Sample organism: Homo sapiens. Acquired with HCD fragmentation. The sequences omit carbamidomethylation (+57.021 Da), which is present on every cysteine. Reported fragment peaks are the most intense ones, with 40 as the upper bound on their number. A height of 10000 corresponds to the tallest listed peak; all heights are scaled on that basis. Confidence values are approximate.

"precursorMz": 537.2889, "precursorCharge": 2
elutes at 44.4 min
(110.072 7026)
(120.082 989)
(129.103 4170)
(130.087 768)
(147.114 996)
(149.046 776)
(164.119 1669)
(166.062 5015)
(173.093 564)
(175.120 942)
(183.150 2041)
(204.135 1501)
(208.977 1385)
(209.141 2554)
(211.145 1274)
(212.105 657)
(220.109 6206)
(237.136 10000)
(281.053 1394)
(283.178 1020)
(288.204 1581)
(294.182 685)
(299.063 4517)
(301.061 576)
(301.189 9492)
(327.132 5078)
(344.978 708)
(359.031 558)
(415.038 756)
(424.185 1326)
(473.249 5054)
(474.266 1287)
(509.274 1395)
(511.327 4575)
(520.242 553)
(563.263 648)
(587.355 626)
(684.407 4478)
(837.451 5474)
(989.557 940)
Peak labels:
  237.136 b(2)
  301.189 y(3)
  110.072 Imm-H
  837.451 y(8)
  327.132 int. PND
  511.327 y(5)
  129.103 y(1)-H2O
  209.141 a(2)
  183.150 int. PL-CO
  204.135 y(2)
  424.185 int. PNDP
  211.145 int. PL
  283.178 y(3)-H2O
  147.114 y(1)
  130.087 y(1)-NH3
  212.105 int. PN
  563.263 b(5)
Plausible peptides:
1) VHPNDPLPGK (very likely)
Mods: none | Elemental formula: C48H76N14O14 | Backbone bonds with an ion: 5 of 9 | From protein: Zinc finger and BTB domain-containing protein 39 (ZBTB39, O15060) | Organism: Homo sapiens | Order taken from the database: V1-H2, P3-D5, P6-L7